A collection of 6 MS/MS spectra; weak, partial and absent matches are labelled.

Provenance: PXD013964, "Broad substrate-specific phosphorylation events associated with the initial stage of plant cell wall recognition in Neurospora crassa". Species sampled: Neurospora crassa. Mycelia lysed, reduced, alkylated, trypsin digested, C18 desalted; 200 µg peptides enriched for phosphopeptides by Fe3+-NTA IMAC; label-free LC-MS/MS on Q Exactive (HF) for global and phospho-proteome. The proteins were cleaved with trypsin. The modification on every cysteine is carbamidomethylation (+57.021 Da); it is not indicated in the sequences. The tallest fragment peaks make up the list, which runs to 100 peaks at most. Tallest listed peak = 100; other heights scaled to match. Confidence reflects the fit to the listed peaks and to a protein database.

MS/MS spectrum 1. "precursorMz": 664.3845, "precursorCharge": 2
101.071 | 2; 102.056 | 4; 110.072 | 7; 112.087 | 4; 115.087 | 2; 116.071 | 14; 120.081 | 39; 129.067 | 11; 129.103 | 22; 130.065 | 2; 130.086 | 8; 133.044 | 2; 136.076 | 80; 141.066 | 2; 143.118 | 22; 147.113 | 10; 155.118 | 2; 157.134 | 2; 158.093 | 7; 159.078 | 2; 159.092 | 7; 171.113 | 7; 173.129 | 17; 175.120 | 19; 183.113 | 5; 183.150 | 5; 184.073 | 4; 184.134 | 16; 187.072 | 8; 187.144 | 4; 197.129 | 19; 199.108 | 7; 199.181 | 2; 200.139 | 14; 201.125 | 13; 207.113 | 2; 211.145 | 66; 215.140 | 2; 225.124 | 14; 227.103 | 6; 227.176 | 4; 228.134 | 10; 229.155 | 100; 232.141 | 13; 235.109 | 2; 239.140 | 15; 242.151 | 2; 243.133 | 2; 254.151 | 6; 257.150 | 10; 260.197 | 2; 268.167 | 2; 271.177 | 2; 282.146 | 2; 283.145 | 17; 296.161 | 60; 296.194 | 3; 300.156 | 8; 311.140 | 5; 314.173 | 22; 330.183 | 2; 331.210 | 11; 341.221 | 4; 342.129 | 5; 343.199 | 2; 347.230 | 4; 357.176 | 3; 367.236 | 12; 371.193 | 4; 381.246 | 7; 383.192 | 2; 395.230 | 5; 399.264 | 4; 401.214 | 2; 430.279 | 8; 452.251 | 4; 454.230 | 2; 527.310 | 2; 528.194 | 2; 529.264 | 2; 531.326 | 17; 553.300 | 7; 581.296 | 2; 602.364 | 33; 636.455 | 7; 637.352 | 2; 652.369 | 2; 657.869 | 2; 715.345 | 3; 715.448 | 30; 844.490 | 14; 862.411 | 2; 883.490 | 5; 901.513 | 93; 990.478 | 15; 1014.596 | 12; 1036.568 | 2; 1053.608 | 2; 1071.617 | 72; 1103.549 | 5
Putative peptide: E[+14.0157]IGIGELATVVGR
Confidence: high
PTMs: methylation on E1 | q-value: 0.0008 | Taxon: Neurospora crassa | Measured neutral mass: 1326.754 Da
Annotated peaks:
175.120 y1+
232.141 y2+
331.210 y3+
430.279 y4+
531.326 y5+
602.364 y6+
715.448 y7+
844.490 y8+
901.513 y9+
1014.596 y10+
1071.617 y11+
257.150 b2+
314.173 b3+
158.093 y1-NH3+
1053.608 y11-H2O+
527.310 y11-H2O++
239.140 b2-H2O+
296.161 b3-H2O+
116.071 a1+
229.155 a2+
143.118 int IG-CO
159.078 int GE-CO
171.113 int IG
173.129 int TV-CO
183.113 int TV-H2O
187.072 int GE
201.125 int TV
215.140 int EL-CO
225.124 int EL-H2O
228.134 int GIG
243.133 int EL
282.146 int IGE-H2O
300.156 int IGE
341.221 int IGIG
357.176 int GIGE
371.193 int GELA
102.056 imm. E
112.087 imm. R-NH3

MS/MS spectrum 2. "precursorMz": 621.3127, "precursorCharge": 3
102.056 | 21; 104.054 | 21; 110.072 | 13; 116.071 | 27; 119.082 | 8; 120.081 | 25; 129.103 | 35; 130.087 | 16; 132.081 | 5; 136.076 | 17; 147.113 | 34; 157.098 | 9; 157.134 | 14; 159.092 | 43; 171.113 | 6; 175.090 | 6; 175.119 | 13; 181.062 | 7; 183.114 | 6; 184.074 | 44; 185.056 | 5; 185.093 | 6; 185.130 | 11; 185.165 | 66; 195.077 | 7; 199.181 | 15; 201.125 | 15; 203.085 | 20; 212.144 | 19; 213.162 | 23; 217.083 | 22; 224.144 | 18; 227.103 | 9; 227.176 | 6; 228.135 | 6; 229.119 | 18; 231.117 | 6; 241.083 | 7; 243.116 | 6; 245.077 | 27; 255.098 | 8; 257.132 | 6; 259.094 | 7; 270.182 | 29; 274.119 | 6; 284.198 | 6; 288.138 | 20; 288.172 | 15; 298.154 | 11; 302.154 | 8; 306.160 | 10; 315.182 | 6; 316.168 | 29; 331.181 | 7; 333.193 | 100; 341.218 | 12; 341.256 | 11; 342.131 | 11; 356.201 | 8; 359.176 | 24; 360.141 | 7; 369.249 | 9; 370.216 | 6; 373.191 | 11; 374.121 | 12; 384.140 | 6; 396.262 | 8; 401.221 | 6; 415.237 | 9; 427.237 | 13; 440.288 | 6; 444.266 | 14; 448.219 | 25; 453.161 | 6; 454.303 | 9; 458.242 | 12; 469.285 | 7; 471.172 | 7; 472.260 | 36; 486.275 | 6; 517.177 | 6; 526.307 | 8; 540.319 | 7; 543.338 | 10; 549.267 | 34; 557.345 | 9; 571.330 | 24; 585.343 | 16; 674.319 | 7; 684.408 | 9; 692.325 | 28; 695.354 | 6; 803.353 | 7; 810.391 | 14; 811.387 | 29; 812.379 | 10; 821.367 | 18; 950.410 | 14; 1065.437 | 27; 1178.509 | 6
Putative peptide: VLGVMALLDEEE[+14.0157]TDWK
Confidence: high
PTMs: methylation on E12 | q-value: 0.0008 | Taxon: Neurospora crassa | Measured neutral mass: 1860.916 Da
Annotated peaks:
147.113 y1+
333.193 y2+
448.219 y3+
549.267 y4+
692.325 y5+
821.367 y6+
950.410 y7+
1065.437 y8+
1178.509 y9+
213.162 b2+
270.182 b3+
369.249 b4+
571.330 b6+
684.408 b7+
129.103 y1-H2O+
130.087 y1-NH3+
315.182 y2-H2O+
316.168 y2-NH3+
674.319 y5-H2O+
803.353 y6-H2O+
185.165 a2+
341.256 a4+
288.138 int GVM
302.154 int VMA
342.131 int E[+14.0157]TD-H2O
359.176 int GVMA
360.141 int E[+14.0157]TD
374.121 int DEE
401.221 int LGVM
415.237 int VMAL
517.177 int DEEE[+14.0157]
102.056 imm. E
104.054 imm. M
159.092 imm. W

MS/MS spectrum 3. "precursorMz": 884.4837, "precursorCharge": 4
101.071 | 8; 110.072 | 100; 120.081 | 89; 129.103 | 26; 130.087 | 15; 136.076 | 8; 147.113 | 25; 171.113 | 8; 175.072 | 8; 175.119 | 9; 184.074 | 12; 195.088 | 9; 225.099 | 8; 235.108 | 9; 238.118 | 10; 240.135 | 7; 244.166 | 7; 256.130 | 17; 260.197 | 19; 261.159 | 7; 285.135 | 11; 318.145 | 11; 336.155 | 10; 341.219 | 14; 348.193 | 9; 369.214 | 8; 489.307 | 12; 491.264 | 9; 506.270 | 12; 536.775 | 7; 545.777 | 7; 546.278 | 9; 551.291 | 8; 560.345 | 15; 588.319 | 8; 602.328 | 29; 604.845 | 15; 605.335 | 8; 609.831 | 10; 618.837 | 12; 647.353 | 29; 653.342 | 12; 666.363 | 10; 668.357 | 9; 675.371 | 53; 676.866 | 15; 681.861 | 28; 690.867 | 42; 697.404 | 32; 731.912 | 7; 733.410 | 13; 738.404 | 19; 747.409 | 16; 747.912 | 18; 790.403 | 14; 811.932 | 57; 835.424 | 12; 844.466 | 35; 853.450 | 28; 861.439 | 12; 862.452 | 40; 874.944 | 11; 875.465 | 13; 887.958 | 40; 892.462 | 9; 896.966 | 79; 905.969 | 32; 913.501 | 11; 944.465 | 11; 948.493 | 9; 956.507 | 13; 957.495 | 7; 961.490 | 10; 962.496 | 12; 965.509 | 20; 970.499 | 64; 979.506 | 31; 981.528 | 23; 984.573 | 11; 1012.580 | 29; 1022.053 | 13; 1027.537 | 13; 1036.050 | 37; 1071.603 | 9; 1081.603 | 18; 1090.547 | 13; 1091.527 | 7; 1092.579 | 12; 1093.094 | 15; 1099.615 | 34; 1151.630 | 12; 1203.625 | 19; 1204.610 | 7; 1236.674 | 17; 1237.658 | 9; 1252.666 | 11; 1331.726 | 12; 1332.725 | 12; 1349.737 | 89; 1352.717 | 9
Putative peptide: SSASLRPLTVSHGSLETSFLIPTGLHFHATQLK at M+2
Confidence: very high
PTMs: none | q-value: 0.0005 | Taxon: Neurospora crassa | Measured neutral mass: 3533.906 Da (M+2 peak)
Annotated peaks:
147.113 y1+
260.197 y2+
489.307 y4+
560.345 y5+
697.404 y6+
844.466 y7+
981.528 y8+
491.264 y8++
1151.630 y10+
1252.666 y11+
1349.737 y12+
675.371 y12++
731.912 y13++
175.072 b2+
602.328 b6+
913.501 b9+
1012.580 b10+
1099.615 b11+
1236.674 b12+
618.837 b12++
647.353 b13++
690.867 b14++
747.409 b15++
811.932 b16++
862.452 b17++
905.969 b18++
979.506 b19++
653.342 b19+++
1036.050 b20++
1092.579 b21++
129.103 y1-H2O+
130.087 y1-NH3+
1331.726 y12-H2O+
1332.725 y12-NH3+
666.363 y12-H2O++
1352.717 y25-NH3++
1081.603 b11-H2O+
609.831 b12-H2O++
681.861 b14-H2O++
738.404 b15-H2O++
853.450 b17-H2O++
896.966 b18-H2O++
970.499 b19-H2O++
1027.537 b20-NH3++
171.113 int GL
195.088 int HG
225.099 int SH
235.108 int SF
238.118 int PTG-H2O
256.130 int PTG
261.159 int FL
285.135 int HF
318.145 int TSF-H2O
336.155 int TSF
348.193 int SFL
369.214 int IPTG
506.270 int PTGLH
101.071 imm. Q
110.072 imm. H
120.081 imm. F
747.912 b15++ 13C

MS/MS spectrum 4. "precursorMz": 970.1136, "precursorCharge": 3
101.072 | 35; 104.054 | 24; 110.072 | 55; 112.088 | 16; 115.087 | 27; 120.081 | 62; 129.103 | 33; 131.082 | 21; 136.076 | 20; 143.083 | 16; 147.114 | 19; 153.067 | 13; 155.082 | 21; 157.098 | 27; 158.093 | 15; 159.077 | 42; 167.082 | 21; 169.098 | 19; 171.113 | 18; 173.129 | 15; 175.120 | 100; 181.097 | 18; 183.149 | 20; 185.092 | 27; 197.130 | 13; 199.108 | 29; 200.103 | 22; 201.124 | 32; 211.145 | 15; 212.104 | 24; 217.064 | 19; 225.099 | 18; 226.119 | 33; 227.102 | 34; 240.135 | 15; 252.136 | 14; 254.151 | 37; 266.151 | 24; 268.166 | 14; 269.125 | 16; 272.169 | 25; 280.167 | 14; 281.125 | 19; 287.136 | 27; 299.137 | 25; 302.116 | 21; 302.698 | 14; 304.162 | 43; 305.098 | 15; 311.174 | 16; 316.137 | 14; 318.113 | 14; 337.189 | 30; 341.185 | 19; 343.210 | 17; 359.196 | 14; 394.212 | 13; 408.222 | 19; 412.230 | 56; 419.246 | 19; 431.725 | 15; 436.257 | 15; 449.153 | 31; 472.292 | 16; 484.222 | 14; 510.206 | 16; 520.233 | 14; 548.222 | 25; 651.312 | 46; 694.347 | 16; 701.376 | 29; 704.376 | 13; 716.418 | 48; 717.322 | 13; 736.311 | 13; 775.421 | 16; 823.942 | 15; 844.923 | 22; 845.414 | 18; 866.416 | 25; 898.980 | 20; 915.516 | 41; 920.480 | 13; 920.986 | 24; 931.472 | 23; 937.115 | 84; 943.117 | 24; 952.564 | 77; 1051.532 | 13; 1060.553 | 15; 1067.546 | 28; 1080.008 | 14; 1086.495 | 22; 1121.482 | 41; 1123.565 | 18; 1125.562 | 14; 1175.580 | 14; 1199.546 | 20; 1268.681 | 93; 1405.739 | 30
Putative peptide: TMS[+79.9663]M[+15.9949]VQPSSASWIHPQQPAGFAPSIR at M+1
Confidence: very low
Other contenders: TM[+15.9949]S[+79.9663]MVQPSSASWIHPQQPAGFAPSIR at M+1 (very low); T[+79.9663]MSM[+15.9949]VQPSSASWIHPQQPAGFAPSIR at M+1 (very low)
Localization is not certain.
Taxon: Neurospora crassa | Measured neutral mass: 2907.319 Da (M+1 peak)
Annotated peaks (first sequence):
175.120 y1+
472.292 y4+
272.169 y5++
915.516 y9+
1268.681 y12+
1405.739 y13+
1067.546 y20++
158.093 y1-NH3+
337.189 y6-NH3++
302.116 b3-H3PO4+
449.153 b4-H3PO4+
548.222 b5-H3PO4+
937.115 p-H3PO4+++
226.119 int PAG
101.072 imm. Q
104.054 imm. M
110.072 imm. H
112.088 imm. R-NH3
120.081 imm. F

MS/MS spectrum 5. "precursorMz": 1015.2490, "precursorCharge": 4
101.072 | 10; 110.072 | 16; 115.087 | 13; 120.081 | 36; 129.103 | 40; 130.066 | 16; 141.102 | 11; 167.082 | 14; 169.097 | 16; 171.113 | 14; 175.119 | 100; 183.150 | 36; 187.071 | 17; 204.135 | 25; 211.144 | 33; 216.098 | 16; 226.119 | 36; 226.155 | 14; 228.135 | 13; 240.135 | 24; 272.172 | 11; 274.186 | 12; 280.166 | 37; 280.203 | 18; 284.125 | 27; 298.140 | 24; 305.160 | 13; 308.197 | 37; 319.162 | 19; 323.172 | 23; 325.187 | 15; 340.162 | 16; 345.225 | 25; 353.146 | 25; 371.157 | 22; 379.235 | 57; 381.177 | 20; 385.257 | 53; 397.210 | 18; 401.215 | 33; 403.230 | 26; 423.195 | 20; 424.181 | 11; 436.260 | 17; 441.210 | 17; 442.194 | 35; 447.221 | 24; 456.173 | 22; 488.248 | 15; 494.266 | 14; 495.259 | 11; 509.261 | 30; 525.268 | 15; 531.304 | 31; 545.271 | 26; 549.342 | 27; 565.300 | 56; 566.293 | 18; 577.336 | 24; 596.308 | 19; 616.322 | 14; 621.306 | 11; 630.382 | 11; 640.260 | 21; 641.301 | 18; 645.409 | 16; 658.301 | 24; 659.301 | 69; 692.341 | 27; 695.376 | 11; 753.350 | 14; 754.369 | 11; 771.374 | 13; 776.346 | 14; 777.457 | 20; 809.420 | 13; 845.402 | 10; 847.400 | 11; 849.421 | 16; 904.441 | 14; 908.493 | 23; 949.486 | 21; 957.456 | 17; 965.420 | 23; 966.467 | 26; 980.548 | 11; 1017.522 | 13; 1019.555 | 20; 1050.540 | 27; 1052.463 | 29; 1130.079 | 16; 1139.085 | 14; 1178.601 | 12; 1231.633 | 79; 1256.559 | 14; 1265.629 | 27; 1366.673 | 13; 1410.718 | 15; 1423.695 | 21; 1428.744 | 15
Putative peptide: ADPPIAPTPQNT[+79.9663]PLNTAPISSHAQQPGVASIKEEDLDR at M+2
Confidence: low
Other contenders: ADPPIAPT[+79.9663]PQNTPLNTAPISSHAQQPGVASIKEEDLDR at M+2 (very low)
Localization is not certain.
Measured neutral mass: 4056.967 Da (M+2 peak)
Annotated peaks (first sequence):
175.119 y1+
403.230 y3+
776.346 y6+
904.441 y7+
1017.522 y8+
509.261 y8++
1428.744 y13+
1139.085 y21++
187.071 b2+
284.125 b3+
381.177 b4+
494.266 b5+
565.300 b6+
1410.718 y13-H2O+
1130.079 y21-H2O++
1265.629 b25-H3PO4++
101.072 imm. Q
110.072 imm. H

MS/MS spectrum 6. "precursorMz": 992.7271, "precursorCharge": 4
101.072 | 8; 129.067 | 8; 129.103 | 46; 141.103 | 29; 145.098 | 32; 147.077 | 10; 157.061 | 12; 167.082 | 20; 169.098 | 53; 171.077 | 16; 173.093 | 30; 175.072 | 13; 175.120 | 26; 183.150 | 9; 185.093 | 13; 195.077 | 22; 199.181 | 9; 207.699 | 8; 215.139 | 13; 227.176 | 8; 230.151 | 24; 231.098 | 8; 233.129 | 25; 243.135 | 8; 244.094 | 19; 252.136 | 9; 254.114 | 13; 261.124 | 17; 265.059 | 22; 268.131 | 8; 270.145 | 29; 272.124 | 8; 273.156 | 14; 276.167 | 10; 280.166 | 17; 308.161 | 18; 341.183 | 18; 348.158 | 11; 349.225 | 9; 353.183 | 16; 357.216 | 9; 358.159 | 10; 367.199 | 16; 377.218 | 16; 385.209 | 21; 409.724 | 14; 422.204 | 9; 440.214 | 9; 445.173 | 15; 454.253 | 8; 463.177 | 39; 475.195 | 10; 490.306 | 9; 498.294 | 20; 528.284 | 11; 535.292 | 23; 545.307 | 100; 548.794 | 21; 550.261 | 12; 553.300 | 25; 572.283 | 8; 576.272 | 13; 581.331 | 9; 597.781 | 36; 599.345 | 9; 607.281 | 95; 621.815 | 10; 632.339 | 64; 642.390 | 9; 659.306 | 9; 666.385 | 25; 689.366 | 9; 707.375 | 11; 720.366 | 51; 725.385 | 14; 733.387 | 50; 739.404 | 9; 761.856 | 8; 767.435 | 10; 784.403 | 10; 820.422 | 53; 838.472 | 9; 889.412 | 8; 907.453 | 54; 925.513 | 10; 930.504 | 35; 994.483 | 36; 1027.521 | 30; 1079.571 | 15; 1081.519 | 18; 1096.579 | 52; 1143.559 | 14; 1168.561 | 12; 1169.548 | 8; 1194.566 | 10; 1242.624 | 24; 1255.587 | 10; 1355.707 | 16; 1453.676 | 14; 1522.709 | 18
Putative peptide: TAPAPSSIITSAPYSDLTETLTKS[+79.9663]PTSSSSSSTSPATTR at M+2
Confidence: moderate
Other contenders: TAPAPSSIITS[+79.9663]APYSDLTETLTKSPTSSSSSSTSPATTR at M+2 (very low); TAPAPSSIIT[+79.9663]SAPYSDLTETLTKSPTSSSSSSTSPATTR at M+2 (very low)
Localization is not certain.
Taxon: Neurospora crassa | Measured neutral mass: 3966.879 Da (M+2 peak)
Annotated peaks (first sequence):
175.120 y1+
276.167 y2+
377.218 y3+
545.307 y5+
273.156 y5++
632.339 y6+
733.387 y7+
367.199 y7++
820.422 y8+
907.453 y9+
994.483 y10+
1081.519 y11+
1168.561 y12+
1255.587 y13+
1453.676 y15+
173.093 b2+
270.145 b3+
341.183 b4+
725.385 b8+
838.472 b9+
528.284 y5-NH3+
308.161 y6-NH3++
576.272 y12-NH3++
1522.709 y16-H3PO4+
761.856 y16-H3PO4++
252.136 b3-H2O+
707.375 b8-H2O+
1079.571 b12-H2O+
145.098 a2+
254.114 int PSS-H2O
272.124 int PSS
348.158 int PYS
353.183 int PAPS
385.209 int PSSI
440.214 int PAPSS
498.294 int PSSII
553.300 int PAPSSI
599.345 int PSSIIT